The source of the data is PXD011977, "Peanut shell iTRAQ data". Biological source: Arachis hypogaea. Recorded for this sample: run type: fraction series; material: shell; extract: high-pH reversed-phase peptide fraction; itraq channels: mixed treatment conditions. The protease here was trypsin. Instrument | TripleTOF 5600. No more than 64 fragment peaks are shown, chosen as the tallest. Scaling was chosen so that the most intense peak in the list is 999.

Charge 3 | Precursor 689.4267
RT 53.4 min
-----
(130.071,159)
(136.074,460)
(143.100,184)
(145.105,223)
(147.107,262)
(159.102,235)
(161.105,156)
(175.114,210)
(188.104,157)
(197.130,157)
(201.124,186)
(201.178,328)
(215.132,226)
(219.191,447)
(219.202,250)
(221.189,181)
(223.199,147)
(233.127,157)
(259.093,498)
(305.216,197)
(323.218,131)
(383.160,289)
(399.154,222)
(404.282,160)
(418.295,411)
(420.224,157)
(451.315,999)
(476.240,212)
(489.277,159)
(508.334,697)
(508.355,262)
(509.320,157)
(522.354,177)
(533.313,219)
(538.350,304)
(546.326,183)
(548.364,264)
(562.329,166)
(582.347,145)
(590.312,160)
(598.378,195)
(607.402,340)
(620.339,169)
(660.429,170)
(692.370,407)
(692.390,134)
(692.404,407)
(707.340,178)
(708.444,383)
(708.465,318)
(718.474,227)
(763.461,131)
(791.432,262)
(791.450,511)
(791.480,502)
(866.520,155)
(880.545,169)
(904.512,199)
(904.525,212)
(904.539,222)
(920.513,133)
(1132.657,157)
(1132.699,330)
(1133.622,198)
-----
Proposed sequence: (itraq8)-TSAQVILDLITVGK(itraq8) (99%)
Modifications: an iTRAQ 8-plex tag on the N-terminus and an iTRAQ 8-plex tag on K14; Chemical formula: C79[13C]14H164N22[15N]2O27; Precursor error: -1.2 ppm; Share of listed intensity explained: 23%; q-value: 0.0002
Ion assignments:
-----
(130.071,159) (unassigned)
(136.074,460) (unassigned)
(143.100,184) (unassigned)
(145.105,223) (unassigned)
(147.107,262) (unassigned)
(159.102,235) (unassigned)
(161.105,156) (unassigned)
(175.114,210) (unassigned)
(188.104,157) (unassigned)
(197.130,157) (unassigned)
(201.124,186) (unassigned)
(201.178,328) (unassigned)
(215.132,226) (unassigned)
(219.191,447) (unassigned)
(219.202,250) (unassigned)
(221.189,181) (unassigned)
(223.199,147) (unassigned)
(233.127,157) (unassigned)
(259.093,498) (unassigned)
(305.216,197) (unassigned)
(323.218,131) (unassigned)
(383.160,289) (unassigned)
(399.154,222) (unassigned)
(404.282,160) (unassigned)
(418.295,411) (unassigned)
(420.224,157) (unassigned)
(451.315,999) (y(1))
(476.240,212) (unassigned)
(489.277,159) (unassigned)
(508.334,697) (y(2))
(508.355,262) (unassigned)
(509.320,157) (unassigned)
(522.354,177) (unassigned)
(533.313,219) (unassigned)
(538.350,304) (unassigned)
(546.326,183) (b(3)-H2O)
(548.364,264) (unassigned)
(562.329,166) (unassigned)
(582.347,145) (unassigned)
(590.312,160) (unassigned)
(598.378,195) (unassigned)
(607.402,340) (y(3))
(620.339,169) (unassigned)
(660.429,170) (unassigned)
(692.370,407) (unassigned)
(692.390,134) (b(4))
(692.404,407) (unassigned)
(707.340,178) (unassigned)
(708.444,383) (unassigned)
(708.465,318) (y(4))
(718.474,227) (unassigned)
(763.461,131) (a(5))
(791.432,262) (unassigned)
(791.450,511) (b(5))
(791.480,502) (unassigned)
(866.520,155) (unassigned)
(880.545,169) (unassigned)
(904.512,199) (unassigned)
(904.525,212) (unassigned)
(904.539,222) (b(6))
(920.513,133) (unassigned)
(1132.657,157) (b(8))
(1132.699,330) (unassigned)
(1133.622,198) (unassigned)
-----